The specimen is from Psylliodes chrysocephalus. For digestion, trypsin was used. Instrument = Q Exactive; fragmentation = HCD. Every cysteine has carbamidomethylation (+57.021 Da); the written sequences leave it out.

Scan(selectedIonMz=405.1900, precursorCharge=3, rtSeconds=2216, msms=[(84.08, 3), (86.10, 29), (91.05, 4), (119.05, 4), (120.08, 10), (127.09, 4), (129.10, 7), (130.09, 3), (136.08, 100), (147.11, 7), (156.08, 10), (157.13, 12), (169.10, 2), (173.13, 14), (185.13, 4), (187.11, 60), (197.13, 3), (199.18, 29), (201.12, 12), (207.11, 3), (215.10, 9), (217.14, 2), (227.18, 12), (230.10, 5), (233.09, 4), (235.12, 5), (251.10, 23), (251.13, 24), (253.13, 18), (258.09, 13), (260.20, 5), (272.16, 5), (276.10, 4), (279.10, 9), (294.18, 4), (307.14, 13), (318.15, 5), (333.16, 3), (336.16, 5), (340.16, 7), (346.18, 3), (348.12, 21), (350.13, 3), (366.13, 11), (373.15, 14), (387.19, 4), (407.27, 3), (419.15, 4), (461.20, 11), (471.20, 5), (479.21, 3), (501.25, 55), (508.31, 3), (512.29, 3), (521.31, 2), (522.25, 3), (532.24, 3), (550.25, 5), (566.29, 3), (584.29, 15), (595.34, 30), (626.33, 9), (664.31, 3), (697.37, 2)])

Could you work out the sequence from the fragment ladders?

Precursor m/z = 405.1900, charge = 3+, neutral mass = 1212.548 Da.

y series | from C-terminus | start H2O + H+ (19.018):
y1 147.11: +128.09 = K
y2 307.14: +160.03 = C(+57.02)
y4 501.25: +194.11 = a mass that would fit P + P
y5 664.31: +163.06 = Y
Difference between MH+ and the last y ion: 549.25 = a gap (residues unknown)

b-ion ladder, read starting at the N-terminus, from a single proton (1.007):
b2 279.10: +278.09 = a gap that may be D + Y, or F + M, or M + M(+15.99) (this step gives no order)
b3 366.13: +87.03 = S
b4 479.21: +113.08 = L/I
b5 550.25: +71.04 = A

Combined: [278.09]SLAY[194.11]CK. These steps give only the mass of each gap. L is written for L/I.

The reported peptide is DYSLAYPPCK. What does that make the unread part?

DY accounts for the 278.09 gap (calc. 278.090).
PP accounts for the 194.11 gap (calc. 194.106).
Peptide mass: 1212.549 Da (calculated).

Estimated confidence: 99%
Assignments: 147.11 y1; 307.14 y2; 501.25 y4; 251.13 y4(2+); 664.31 y5; 279.10 b2; 366.13 b3; 479.21 b4; 550.25 b5; 129.10 y1-H2O; 130.09 y1-NH3; 348.12 b3-H2O; 461.20 b4-H2O; 532.24 b5-H2O; 251.10 a2; 522.25 a5; 157.13 int LA-CO; 173.13 int SL-CO; 185.13 int LA; 201.12 int SL; 230.10 int PC-CO; 258.09 int PC; 272.16 int SLA; 84.08 imm K-NH3; 86.10 imm L/I; 136.08 imm Y